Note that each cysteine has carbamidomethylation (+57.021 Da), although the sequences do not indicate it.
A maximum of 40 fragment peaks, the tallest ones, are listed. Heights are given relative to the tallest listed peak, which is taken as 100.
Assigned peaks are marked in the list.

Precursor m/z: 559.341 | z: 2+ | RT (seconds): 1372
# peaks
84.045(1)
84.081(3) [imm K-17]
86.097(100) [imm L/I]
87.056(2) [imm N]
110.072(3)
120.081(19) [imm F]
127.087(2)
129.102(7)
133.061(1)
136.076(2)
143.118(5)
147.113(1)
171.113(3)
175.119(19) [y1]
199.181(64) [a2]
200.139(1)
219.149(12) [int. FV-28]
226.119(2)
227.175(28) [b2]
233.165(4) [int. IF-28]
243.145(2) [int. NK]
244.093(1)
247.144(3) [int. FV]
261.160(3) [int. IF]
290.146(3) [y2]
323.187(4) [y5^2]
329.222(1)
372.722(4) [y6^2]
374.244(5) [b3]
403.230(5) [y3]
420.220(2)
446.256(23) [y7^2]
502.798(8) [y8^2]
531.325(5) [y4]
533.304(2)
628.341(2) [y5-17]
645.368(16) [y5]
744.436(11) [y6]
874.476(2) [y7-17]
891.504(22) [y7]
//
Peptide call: IIFVNKLDR
Match confidence: very strong, 99%
Elemental formula: C52H88N14O13
Calculated mass: 1116.6655 Da
Explained intensity: 92%
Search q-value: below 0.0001
Source protein: Elongation factor G (fusA, B6ENH1)
Measured neutral mass: 1116.667 Da

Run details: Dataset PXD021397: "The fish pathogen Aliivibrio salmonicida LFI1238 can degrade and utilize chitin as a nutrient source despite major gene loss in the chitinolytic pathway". The sample under study is from Aliivibrio salmonicida LFI1238. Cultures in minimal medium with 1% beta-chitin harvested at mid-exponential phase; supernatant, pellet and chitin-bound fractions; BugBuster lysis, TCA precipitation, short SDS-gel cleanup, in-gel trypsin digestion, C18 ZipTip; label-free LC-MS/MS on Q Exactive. Sample details: strain: LFI1238; medium: minimal medium with 1% beta-chitin as sole carbon source; time: mid-exponential phase. enzyme=trypsin. Measured on Q Exactive (HCD).